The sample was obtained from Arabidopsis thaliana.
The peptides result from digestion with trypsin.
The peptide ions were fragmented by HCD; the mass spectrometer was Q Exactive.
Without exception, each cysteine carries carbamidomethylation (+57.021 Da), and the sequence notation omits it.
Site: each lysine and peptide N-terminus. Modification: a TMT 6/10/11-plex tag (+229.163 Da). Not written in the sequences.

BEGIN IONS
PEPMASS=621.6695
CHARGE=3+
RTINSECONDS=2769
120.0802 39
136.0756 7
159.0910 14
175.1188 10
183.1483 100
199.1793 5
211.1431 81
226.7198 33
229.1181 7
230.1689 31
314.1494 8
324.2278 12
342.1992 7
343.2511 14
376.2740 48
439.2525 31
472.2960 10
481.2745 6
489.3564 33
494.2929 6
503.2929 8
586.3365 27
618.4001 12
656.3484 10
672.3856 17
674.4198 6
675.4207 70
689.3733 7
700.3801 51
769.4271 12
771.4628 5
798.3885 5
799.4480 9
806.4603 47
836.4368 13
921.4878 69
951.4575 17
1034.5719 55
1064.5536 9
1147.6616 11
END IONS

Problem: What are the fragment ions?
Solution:
m/z 175.12: y1
m/z 503.29: y4
m/z 689.37: y5
m/z 836.44: y6
m/z 951.46: y7
m/z 1064.55: y8
m/z 343.25: b1
m/z 472.30: b2
m/z 586.34: b3
m/z 700.38: b4
m/z 799.45: b5
m/z 672.39: a4
m/z 771.46: a5
m/z 120.08: Imm-F
m/z 159.09: Imm-W
m/z 230.17: whole tag

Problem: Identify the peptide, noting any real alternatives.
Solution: LENNVIDFWNITR (99%)